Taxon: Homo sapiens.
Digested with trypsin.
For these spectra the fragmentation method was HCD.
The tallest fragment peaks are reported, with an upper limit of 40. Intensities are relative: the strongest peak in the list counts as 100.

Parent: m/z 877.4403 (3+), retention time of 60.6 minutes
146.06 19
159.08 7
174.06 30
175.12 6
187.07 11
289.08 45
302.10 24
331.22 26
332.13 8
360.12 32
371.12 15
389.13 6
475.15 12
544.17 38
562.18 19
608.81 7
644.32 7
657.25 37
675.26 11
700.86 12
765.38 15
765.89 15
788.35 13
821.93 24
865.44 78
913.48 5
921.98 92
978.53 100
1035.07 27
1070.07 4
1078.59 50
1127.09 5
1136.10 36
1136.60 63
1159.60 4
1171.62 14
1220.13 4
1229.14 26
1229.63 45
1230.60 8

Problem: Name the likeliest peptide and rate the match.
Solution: {"(ac)-MDADSLLLSLELASGSGQGLSPDRR": 0.99}

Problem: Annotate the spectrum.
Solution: 175.12 = y1; 331.22 = y2; 608.81 = y12 2+; 644.32 = y13 2+; 700.86 = y14 2+; 765.38 = y15 2+; 821.93 = y16 2+; 865.44 = y17 2+; 921.98 = y18 2+; 978.53 = y19 2+; 1035.07 = y20 2+; 1078.59 = y21 2+; 1136.10 = y22 2+; 1171.62 = y23 2+; 1229.14 = y24 2+; 174.06 = b1; 289.08 = b2; 360.12 = b3; 475.15 = b4; 562.18 = b5; 675.26 = b6; 788.35 = b7; 1230.60 = b11; 913.48 = y18-NH3 2+; 1070.07 = y21-NH3 2+; 1127.09 = y22-H2O 2+; 1220.13 = y24-H2O 2+; 544.17 = b5-H2O; 657.25 = b6-H2O; 146.06 = a1; 332.13 = a3; 159.08 = int AS; 187.07 = int DA; 302.10 = int DAD; 389.13 = int DADS; 765.89 = y15 2+ isotope; 1136.60 = y22 2+ isotope; 1229.63 = y24 2+ isotope

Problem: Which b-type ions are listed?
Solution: b1, b2, b3, b4, b5, b6, b7 and b11.